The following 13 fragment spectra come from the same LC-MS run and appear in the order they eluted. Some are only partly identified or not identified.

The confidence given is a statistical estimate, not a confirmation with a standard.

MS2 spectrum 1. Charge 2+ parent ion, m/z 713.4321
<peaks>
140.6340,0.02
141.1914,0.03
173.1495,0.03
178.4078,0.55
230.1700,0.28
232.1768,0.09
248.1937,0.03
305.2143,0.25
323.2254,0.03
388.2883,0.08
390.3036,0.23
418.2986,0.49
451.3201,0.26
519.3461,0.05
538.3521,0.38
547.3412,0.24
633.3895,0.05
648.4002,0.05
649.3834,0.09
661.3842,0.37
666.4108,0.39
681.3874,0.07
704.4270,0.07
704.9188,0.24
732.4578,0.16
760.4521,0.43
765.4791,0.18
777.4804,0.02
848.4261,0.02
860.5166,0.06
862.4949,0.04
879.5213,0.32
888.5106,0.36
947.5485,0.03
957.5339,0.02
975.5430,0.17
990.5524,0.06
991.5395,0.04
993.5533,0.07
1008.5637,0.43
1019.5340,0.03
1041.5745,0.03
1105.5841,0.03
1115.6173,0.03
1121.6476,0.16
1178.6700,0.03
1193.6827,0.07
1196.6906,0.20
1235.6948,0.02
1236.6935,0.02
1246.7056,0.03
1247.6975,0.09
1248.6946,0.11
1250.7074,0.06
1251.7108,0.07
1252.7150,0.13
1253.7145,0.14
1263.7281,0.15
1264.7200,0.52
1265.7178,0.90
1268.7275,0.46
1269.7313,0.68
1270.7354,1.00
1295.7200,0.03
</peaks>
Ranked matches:
  (tmtpro)-IENVQSK(tmtpro), probability 99%
From protein: Protein furry homolog-like (FRYL, O94915) | Neutral mass: 1424.850 Da | Stretches of unproven order: none
Ions assigned:
mz,ion
305.2143,tag ion
390.3036,a1
418.2986,b1
451.3201,y1
519.3461,a2
538.3521,y2
547.3412,b2
633.3895,a3
648.4002,y3-H2O
649.3834,y3-NH3
661.3842,b3
666.4108,y3
704.4270,prec-H2O^2
704.9188,prec-NH3^2
732.4578,a4
760.4521,b4
765.4791,y4
860.5166,a5
862.4949,y5-NH3
879.5213,y5
888.5106,b5
947.5485,a6
957.5339,b6-H2O
975.5430,b6
990.5524,y6-H2O
991.5395,y6-NH3
1008.5637,y6

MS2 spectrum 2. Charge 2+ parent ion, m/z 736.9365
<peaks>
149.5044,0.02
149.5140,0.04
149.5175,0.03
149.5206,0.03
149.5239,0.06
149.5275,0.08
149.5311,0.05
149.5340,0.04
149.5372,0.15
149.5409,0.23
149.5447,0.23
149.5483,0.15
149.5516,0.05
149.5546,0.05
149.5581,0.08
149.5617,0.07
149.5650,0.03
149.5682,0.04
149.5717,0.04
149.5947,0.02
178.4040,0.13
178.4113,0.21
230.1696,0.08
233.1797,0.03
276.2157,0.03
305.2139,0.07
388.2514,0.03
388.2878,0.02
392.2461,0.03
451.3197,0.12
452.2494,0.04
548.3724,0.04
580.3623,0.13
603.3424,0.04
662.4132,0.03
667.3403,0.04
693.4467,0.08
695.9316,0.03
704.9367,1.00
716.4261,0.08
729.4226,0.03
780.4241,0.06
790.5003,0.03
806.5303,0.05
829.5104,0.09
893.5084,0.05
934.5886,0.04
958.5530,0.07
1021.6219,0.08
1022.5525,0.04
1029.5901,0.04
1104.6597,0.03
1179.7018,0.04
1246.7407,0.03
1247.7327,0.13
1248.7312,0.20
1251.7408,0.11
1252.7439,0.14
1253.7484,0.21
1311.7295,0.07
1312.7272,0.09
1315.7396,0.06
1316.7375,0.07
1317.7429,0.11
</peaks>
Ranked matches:
  (tmtpro)-M(ox)SQLIEK(tmtpro), probability 90%
From protein: DDB1- and CUL4-associated factor 1 (DCAF1, Q9Y4B6) | Neutral mass: 1471.858 Da | Stretches of unproven order: none
Ions assigned:
mz,ion
305.2139,tag ion
451.3197,y1
452.2494,b1
580.3623,y2
603.3424,b3-CH4SO
667.3403,b3
693.4467,y3
704.9367,prec-CH4SO^2
716.4261,b4-CH4SO
780.4241,b4
806.5303,y4
829.5104,b5-CH4SO
893.5084,b5
934.5886,y5
958.5530,b6-CH4SO
1021.6219,y6
1022.5525,b6

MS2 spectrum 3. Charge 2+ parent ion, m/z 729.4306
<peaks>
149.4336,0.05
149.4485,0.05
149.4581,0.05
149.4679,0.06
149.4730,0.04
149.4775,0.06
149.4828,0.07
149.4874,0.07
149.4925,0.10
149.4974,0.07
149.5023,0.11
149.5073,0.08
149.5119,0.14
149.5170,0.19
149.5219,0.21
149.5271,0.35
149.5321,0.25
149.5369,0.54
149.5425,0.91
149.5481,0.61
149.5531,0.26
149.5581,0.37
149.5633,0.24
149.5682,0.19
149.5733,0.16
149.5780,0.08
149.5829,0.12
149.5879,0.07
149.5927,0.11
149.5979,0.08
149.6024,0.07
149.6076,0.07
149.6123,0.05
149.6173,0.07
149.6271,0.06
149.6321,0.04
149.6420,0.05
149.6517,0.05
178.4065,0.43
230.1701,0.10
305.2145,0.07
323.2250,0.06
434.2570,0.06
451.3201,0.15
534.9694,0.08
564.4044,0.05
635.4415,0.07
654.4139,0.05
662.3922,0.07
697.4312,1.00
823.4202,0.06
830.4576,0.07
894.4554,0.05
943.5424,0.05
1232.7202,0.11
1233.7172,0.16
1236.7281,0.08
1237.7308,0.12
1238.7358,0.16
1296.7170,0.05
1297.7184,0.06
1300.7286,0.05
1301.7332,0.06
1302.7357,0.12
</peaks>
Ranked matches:
  (tmtpro)-EM(ox)IEALK(tmtpro), probability 45%
  (tmtpro)-EM(ox)LEALK(tmtpro), probability 45%
Neutral mass: 1456.847 Da
Ions assigned (first sequence):
mz,ion
305.2145,tag ion
434.2570,b1
451.3201,y1
564.4044,y2
635.4415,y3
697.4312,prec-CH4SO^2
823.4202,b4
830.4576,b5-CH4SO
894.4554,b5
943.5424,b6-CH4SO

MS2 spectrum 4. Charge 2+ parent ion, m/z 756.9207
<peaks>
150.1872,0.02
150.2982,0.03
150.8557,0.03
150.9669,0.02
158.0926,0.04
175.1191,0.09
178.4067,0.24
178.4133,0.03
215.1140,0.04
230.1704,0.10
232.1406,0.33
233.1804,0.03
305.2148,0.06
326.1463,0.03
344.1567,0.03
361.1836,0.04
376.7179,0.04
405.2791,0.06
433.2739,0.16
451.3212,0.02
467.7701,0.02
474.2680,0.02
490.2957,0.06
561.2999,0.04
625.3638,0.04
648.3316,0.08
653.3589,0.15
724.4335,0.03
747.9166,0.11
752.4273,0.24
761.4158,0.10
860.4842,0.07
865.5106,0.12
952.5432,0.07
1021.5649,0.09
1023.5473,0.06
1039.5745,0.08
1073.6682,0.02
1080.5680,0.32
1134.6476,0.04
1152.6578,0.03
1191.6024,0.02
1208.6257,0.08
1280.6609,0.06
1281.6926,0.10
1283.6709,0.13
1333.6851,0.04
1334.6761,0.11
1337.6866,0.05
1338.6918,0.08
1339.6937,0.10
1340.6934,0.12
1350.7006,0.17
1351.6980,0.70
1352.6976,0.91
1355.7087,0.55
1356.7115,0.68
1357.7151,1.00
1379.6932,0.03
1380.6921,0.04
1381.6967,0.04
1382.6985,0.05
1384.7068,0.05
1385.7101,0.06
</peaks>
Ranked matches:
  (tmtpro)-QGYVLSSIEGR, probability 99%
From protein: Mitotic checkpoint protein BUB3 (BUB3, O43684) | Neutral mass: 1511.827 Da | Stretches of unproven order: none
Ions assigned:
mz,ion
158.0926,y1-NH3
175.1191,y1
215.1140,y2-NH3
232.1406,y2
305.2148,tag ion
344.1567,y3-NH3
361.1836,y3
405.2791,a1
433.2739,b1
474.2680,y4
490.2957,b2
561.2999,y5
625.3638,a3
648.3316,y6
653.3589,b3
724.4335,a4
747.9166,prec-H2O^2
752.4273,b4
761.4158,y7
860.4842,y8
865.5106,b5
952.5432,b6
1021.5649,b7-H2O
1023.5473,y9
1039.5745,b7
1080.5680,y10
1134.6476,b8-H2O
1152.6578,b8
1281.6926,b9

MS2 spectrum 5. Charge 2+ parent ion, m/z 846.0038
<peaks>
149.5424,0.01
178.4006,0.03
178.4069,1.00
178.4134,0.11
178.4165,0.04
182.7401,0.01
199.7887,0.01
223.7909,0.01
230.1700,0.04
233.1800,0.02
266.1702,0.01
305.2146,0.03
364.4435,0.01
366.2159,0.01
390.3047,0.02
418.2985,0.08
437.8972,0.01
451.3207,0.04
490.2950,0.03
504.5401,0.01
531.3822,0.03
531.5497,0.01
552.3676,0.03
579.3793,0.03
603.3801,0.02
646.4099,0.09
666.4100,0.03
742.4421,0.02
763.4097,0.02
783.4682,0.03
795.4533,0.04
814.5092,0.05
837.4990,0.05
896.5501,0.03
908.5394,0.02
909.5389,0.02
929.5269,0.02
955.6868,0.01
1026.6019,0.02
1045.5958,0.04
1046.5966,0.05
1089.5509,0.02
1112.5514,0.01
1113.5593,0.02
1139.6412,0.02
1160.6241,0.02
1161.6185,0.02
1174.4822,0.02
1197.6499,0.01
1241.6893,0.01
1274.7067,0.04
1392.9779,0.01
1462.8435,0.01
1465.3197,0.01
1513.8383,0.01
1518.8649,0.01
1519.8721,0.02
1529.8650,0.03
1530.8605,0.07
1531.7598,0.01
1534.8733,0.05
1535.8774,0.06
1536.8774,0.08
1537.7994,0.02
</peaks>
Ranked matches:
  (tmtpro)-LIDHLENTK(tmtpro), probability 99%
From protein: Probable ATP-dependent RNA helicase DDX47 (DDX47, Q9H0S4) | Neutral mass: 1689.993 Da | Stretches of unproven order: none
Ions assigned:
mz,ion
305.2146,tag ion
390.3047,a1
418.2985,b1
451.3207,y1
531.3822,b2
552.3676,y2
646.4099,b3
666.4100,y3
783.4682,b4
795.4533,y4
896.5501,b5
908.5394,y5
909.5389,y5 isotope
1045.5958,y6
1046.5966,y6 isotope
1139.6412,b7
1160.6241,y7
1161.6185,y7 isotope

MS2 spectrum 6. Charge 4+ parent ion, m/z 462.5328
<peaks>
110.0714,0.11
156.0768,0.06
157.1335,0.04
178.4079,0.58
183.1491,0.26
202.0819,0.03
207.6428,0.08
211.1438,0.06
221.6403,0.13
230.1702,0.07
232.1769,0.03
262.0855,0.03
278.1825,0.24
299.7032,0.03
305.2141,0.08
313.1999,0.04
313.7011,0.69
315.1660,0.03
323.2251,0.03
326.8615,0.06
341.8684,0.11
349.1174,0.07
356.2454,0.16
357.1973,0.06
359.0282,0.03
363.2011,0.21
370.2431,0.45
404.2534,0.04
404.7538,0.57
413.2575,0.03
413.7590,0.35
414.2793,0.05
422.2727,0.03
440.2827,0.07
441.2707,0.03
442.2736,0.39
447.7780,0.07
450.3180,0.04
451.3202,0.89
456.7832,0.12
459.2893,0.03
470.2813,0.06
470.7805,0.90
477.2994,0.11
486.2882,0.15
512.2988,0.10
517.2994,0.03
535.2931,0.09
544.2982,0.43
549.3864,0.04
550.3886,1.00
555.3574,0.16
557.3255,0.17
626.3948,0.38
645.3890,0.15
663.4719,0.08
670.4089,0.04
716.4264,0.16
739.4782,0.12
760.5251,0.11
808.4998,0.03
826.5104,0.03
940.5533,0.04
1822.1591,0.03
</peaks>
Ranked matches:
  (tmtpro)-HLAISNM(ox)PLVK(tmtpro), probability 99%
From protein: Endoplasmic reticulum aminopeptidase 1 (ERAP1, Q9NZ08) | Neutral mass: 1846.102 Da | Stretches of unproven order: none
Ions assigned:
mz,ion
110.0714,imm. H
183.1491,int. PL-CO
202.0819,int. SN
211.1438,int. PL
221.6403,b1^2
262.0855,int. NM(ox)
278.1825,b2^2
305.2141,tag ion
313.7011,b3^2
315.1660,int. ISN
349.1174,int. SNM(ox)
370.2431,b4^2
404.7538,b5-H2O^2
413.7590,b5^2
414.2793,a1
442.2736,b1
451.3202,y1
470.7805,b6^2
535.2931,b7-H2O^2
544.2982,b7^2
550.3886,y2
555.3574,b2
626.3948,b3
663.4719,y3
739.4782,b4
760.5251,y4
808.4998,b5-H2O
826.5104,b5
940.5533,b6

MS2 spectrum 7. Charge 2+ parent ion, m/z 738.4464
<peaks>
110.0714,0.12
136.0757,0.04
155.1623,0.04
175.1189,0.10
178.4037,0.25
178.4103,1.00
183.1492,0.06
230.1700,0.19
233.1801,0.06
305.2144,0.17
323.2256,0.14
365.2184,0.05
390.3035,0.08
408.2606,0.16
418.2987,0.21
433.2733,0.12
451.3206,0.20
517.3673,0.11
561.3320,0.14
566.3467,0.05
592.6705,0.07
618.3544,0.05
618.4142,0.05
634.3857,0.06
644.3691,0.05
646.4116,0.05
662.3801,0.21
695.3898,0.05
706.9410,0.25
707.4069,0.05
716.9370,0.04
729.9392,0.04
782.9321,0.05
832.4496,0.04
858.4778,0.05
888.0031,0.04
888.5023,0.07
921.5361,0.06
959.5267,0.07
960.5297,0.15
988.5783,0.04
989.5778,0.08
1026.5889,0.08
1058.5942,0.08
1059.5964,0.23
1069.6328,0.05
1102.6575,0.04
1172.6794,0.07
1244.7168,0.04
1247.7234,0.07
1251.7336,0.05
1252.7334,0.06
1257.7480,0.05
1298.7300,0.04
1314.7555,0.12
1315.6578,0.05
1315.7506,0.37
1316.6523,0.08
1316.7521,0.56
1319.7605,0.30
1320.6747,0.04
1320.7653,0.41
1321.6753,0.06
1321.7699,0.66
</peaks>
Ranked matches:
  (tmtpro)-LVTAGGGQILSR, probability 90%
From protein: BRCA1-associated RING domain protein 1 (BARD1, Q99728) | Neutral mass: 1474.878 Da | Stretches of unproven order: A4-Q8, I9-S11
Ions assigned:
mz,ion
175.1189,y1
305.2144,tag ion
390.3035,a1
418.2987,b1
517.3673,b2
618.4142,b3
729.9392,prec-NH3^2
858.4778,y9
959.5267,y10
988.5783,b8
1058.5942,y11

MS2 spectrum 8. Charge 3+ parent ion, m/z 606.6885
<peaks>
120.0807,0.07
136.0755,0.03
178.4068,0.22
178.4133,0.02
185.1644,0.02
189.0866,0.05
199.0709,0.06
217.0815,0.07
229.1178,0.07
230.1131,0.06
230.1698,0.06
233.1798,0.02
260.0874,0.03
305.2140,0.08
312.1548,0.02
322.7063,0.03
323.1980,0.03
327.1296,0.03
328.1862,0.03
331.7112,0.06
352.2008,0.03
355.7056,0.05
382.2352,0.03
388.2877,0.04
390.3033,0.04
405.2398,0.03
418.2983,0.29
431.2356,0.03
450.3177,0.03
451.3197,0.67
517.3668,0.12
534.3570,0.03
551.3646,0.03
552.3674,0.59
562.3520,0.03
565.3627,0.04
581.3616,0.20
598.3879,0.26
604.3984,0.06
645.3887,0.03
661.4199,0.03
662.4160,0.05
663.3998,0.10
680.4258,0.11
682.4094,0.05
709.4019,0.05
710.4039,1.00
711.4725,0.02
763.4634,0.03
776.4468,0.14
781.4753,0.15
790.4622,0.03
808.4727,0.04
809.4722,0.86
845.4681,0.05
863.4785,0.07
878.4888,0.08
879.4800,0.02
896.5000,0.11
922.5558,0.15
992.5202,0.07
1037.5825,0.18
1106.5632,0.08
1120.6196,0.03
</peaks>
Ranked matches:
  (tmtpro)-LYEVIDTQTK(tmtpro), probability 99%
From protein: SNF-related serine/threonine-protein kinase (SNRK, Q9NRH2) | Neutral mass: 1817.044 Da | Stretches of unproven order: none
Ions assigned:
mz,ion
136.0755,imm. Y
189.0866,int. DT-CO
199.0709,int. DT-H2O
217.0815,int. DT
229.1178,int. EV
230.1131,int. TQ
305.2140,tag ion
328.1862,int. VID
331.7112,y3-H2O^2
382.2352,y4-H2O^2
390.3033,a1
418.2983,b1
451.3197,y1
534.3570,y2-H2O
552.3674,y2
581.3616,b2
662.4160,y3-H2O
663.3998,y3-NH3
680.4258,y3
682.4094,a3
710.4039,b3
763.4634,y4-H2O
781.4753,y4
809.4722,b4
878.4888,y5-H2O
879.4800,y5-NH3
896.5000,y5
922.5558,b5
1037.5825,b6
1120.6196,b7-H2O

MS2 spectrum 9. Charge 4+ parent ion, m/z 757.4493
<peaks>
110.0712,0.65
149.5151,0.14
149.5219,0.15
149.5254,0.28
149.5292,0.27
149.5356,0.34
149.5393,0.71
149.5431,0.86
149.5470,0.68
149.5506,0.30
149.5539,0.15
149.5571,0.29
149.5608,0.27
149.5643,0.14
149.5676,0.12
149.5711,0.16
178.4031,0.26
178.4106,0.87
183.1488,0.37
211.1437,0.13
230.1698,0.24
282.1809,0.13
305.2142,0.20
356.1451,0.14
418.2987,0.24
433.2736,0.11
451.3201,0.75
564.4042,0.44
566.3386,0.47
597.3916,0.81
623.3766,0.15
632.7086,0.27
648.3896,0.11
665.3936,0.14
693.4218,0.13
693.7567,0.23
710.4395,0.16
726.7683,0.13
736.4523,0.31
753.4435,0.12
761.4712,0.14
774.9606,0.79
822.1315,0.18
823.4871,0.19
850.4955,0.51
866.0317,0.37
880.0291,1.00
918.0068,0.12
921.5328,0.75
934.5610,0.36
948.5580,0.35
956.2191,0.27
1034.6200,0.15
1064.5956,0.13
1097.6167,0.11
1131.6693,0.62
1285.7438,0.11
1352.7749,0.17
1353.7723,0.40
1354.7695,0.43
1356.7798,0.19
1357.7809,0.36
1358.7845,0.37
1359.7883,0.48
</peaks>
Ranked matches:
  (tmtpro)-IETIK(tmtpro)PEEPLHPIANGDIK(tmtpro), probability 99%
From protein: SUN domain-containing ossification factor (SUCO, Q9UBS9) | Neutral mass: 3025.768 Da | Stretches of unproven order: E2-T3, P6-E7, G16-D17
Ions assigned:
mz,ion
110.0712,imm. H
183.1488,int. PL-CO
211.1437,int. PL
282.1809,int. PIA
305.2142,tag ion
356.1451,int. PEE
418.2987,b1
451.3201,y1
564.4042,y2
566.3386,y8^2
597.3916,b5^2
632.7086,b11^3
648.3896,b3
710.4395,b7^2
736.4523,y4
761.4712,b4
774.9606,b8^2
823.4871,b9^2
850.4955,y5
880.0291,b10^2
921.5328,y6
948.5580,b11^2
1034.6200,y7
1131.6693,y8

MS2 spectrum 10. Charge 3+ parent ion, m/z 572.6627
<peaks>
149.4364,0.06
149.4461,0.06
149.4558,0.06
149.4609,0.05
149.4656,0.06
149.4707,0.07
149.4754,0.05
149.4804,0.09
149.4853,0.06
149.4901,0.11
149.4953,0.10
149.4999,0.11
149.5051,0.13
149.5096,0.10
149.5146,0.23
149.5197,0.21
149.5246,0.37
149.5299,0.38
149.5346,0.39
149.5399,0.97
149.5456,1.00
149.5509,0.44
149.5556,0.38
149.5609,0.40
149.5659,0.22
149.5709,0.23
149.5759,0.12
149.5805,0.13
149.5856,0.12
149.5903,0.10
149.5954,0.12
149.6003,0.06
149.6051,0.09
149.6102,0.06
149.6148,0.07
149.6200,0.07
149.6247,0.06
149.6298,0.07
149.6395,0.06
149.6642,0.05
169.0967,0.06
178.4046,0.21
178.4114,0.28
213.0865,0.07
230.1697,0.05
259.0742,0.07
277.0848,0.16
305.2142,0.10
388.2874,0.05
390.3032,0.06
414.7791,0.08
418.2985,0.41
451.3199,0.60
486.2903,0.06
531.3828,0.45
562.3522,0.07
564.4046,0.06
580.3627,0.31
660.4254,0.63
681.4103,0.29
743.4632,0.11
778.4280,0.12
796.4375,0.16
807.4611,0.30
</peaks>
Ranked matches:
  (tmtpro)-LLEM(ox)LDTEK(tmtpro), probability 99%
From protein: Coiled-coil domain-containing protein 91 (CCDC91, Q7Z6B0) | Neutral mass: 1714.966 Da | Stretches of unproven order: none
Ions assigned:
mz,ion
305.2142,tag ion
390.3032,a1
418.2985,b1
451.3199,y1
531.3828,b2
562.3522,y2-H2O
580.3627,y2
660.4254,b3
681.4103,y3
743.4632,b4-CH4SO
778.4280,y4-H2O
796.4375,y4
807.4611,b4

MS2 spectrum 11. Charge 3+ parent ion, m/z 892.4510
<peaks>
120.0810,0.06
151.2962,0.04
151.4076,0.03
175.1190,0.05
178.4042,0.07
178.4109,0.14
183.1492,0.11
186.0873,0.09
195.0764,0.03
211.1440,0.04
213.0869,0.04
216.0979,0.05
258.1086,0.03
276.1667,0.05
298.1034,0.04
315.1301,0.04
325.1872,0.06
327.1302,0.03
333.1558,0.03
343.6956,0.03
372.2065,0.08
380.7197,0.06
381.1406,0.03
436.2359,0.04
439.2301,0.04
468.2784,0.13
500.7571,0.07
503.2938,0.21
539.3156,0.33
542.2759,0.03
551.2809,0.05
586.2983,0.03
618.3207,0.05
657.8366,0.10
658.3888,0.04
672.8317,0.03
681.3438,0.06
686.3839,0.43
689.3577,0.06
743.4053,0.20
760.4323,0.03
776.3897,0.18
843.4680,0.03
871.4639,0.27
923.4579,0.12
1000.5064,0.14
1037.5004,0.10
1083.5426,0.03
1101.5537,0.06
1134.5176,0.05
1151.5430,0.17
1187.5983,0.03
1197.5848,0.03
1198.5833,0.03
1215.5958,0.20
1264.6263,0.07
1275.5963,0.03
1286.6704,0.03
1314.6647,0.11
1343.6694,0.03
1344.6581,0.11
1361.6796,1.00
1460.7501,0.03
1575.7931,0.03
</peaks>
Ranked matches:
  (tmtpro)-YAFGQETNVPLNNFSADQVTR, probability 99%
From protein: NADH dehydrogenase [ubiquinone] 1 alpha subcomplex subunit 2 (NDUFA2, O43678) | Neutral mass: 2674.331 Da | Stretches of unproven order: Q18-V19
Ions assigned:
mz,ion
120.0810,imm. F
175.1190,y1
183.1492,int. PL-CO
186.0873,int. GQ
211.1440,int. PL
216.0979,int. TN
258.1086,int. QE
276.1667,y2
315.1301,int. GQE
325.1872,int. PLN
333.1558,int. FGQ
439.2301,int. PLNN
468.2784,b1
503.2938,y4
539.3156,b2
586.2983,int. PLNNF
618.3207,y5
658.3888,a3
672.8317,y12-NH3^2
681.3438,y12^2
686.3839,b3
689.3577,y6
743.4053,b4
776.3897,y7
843.4680,a5
871.4639,b5
923.4579,y8
1000.5064,b6
1037.5004,y9
1083.5426,b7-H2O
1101.5537,b7
1134.5176,y10-NH3
1151.5430,y10
1187.5983,a8
1197.5848,b8-H2O
1198.5833,b8-H2O isotope
1215.5958,b8
1264.6263,y11
1286.6704,a9
1314.6647,b9
1343.6694,y12-H2O
1344.6581,y12-NH3
1361.6796,y12
1460.7501,y13

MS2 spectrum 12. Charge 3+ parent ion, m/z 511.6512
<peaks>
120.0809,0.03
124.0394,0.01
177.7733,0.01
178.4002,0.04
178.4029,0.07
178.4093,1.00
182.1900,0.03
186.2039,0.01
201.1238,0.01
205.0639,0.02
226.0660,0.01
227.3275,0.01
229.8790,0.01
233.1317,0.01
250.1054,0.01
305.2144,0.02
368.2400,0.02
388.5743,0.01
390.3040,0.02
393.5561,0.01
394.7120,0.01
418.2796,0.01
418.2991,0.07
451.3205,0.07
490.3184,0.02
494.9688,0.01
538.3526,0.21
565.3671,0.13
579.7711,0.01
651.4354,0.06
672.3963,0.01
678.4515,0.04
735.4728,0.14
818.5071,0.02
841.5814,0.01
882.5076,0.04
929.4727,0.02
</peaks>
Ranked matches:
  (tmtpro)-LFIGM(ox)ISK(tmtpro), probability 99%
From protein: CUGBP Elav-like family member 1 (CELF1, Q92879) | Neutral mass: 1531.932 Da | Stretches of unproven order: none
Ions assigned:
mz,ion
120.0809,imm. F
305.2144,tag ion
390.3040,a1
418.2991,b1
451.3205,y1
490.3184,prec-CH4SO^3
538.3526,y2
565.3671,b2
651.4354,y3
678.4515,b3
735.4728,b4
818.5071,b5-CH4SO
882.5076,b5

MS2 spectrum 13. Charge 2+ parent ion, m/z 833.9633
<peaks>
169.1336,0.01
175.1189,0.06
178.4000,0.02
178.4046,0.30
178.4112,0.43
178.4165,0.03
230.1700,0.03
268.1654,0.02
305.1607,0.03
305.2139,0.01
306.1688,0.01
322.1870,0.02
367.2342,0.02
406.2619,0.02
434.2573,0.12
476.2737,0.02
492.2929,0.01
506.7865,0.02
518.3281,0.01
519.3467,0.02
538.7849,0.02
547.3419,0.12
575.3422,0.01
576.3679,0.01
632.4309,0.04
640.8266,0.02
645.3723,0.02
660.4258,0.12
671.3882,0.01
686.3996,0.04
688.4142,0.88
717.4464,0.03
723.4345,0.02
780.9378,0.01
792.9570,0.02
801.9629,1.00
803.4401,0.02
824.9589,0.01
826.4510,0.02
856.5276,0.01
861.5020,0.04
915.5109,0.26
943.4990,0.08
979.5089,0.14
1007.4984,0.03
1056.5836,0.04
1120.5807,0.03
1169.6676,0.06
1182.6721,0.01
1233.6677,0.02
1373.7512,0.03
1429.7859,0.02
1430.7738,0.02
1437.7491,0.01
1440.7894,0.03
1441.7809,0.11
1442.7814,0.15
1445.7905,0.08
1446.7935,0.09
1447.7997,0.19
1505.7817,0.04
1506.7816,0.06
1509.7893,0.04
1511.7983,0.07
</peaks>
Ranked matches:
  (tmtpro)-ELIGM(ox)DPVAVFR, probability 99%
From protein: Unconventional myosin-IXb (MYO9B, Q13459) | Neutral mass: 1665.912 Da | Stretches of unproven order: P7-V8, A9-V10
Ions assigned:
mz,ion
175.1189,y1
268.1654,int. PVA
305.1607,y2-NH3
305.2139,tag ion
322.1870,y2
367.2342,int. PVAV
406.2619,a1
434.2573,b1
492.2929,y4
519.3467,a2
547.3419,b2
632.4309,a3
660.4258,b3
671.3882,y6-NH3
688.4142,y6
717.4464,b4
801.9629,prec-CH4SO^2
803.4401,y7
824.9589,prec-H2O^2
915.5109,b6-CH4SO
943.4990,y9-CH4SO
979.5089,b6
1007.4984,y9
1056.5836,y10-CH4SO
1120.5807,y10
1169.6676,y11-CH4SO
1182.6721,b9-CH4SO
1233.6677,y11

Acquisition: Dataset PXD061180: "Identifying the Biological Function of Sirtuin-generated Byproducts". The sample was taken from Homo sapiens. Experimental condition: strain: HCT116; material: cell lysate; extract: soluble fraction after 48-58 °C heat gradient; multiplexed treatments: water control, O-acetyl-ADP-ribose, ADP-ribose, nicotinamide, NAD, AMP (1 mM each). enzyme=trypsin. Instrument = Orbitrap Fusion Lumos; fragmentation = HCD.